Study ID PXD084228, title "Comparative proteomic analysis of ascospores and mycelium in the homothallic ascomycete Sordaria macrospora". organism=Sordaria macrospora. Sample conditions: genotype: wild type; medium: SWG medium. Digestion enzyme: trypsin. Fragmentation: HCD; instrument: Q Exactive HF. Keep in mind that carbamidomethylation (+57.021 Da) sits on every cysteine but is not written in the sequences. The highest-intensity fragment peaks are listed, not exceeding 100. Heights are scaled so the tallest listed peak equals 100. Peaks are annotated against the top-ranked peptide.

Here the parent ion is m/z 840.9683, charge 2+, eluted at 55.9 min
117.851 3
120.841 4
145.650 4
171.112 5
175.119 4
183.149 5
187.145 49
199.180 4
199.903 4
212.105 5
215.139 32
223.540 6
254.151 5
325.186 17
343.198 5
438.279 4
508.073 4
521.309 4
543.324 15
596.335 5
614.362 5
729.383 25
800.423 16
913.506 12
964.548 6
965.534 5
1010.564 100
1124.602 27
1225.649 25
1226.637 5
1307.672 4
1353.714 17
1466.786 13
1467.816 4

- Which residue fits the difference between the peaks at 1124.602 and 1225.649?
  They sit 101.047 apart, and that matches threonine (T) (residue mass 101.048).

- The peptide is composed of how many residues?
  It contains 17 residues.

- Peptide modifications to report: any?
  Yes, report formylation on S11.

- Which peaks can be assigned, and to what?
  {"int LG": 171.112, "y1": 175.119, "a2": 187.145, "b2": 215.139, "int NPL": 325.186, "int LGAT": 343.198, "b5-H2O": 438.279, "y5": 543.324, "y6": 614.362, "y7": 729.383, "y8": 800.423, "y9": 913.506, "y10": 1010.564, "y11": 1124.602, "y12": 1225.649, "y14": 1353.714, "y15": 1466.786}

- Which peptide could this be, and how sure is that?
  TILGATNPLAS[Formyl]APGTIR, fairly confident

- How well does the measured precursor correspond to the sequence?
  The theoretical m/z is 840.9676, which gives an error of +0.8 ppm.